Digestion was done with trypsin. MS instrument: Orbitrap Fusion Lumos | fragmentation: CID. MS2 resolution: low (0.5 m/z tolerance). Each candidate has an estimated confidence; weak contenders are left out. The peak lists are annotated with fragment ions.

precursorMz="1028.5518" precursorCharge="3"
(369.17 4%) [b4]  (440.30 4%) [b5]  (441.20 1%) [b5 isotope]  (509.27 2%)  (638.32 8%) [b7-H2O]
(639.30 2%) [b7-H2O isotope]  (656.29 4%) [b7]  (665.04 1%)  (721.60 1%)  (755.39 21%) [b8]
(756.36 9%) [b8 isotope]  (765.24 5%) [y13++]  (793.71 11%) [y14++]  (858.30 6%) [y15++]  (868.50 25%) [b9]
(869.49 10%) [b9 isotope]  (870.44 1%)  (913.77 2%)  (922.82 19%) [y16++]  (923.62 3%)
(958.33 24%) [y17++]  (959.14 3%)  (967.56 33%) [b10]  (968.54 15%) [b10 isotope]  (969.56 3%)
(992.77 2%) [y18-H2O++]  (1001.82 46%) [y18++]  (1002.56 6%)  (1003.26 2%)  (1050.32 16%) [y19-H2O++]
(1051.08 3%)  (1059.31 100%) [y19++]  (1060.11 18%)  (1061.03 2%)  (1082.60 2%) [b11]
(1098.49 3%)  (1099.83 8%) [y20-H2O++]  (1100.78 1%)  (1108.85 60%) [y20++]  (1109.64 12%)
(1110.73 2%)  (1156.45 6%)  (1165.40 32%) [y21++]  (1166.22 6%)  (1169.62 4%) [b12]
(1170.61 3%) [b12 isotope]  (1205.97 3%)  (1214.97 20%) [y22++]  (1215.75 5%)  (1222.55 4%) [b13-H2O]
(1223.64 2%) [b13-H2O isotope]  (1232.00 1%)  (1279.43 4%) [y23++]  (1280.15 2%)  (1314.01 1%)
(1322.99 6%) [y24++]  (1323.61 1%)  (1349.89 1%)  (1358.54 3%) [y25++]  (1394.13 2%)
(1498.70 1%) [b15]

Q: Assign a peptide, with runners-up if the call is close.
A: [Acetyl]-AAIAASEVLVDSAEEGSLAAAAELAAQK[TMT6plex]R
Probability correct: 99%
Also possible: nothing close

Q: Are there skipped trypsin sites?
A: 1 in total, after K28.

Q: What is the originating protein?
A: Pre-mRNA-splicing factor SYF2 (SYF2, O95926), residues 2 to 30.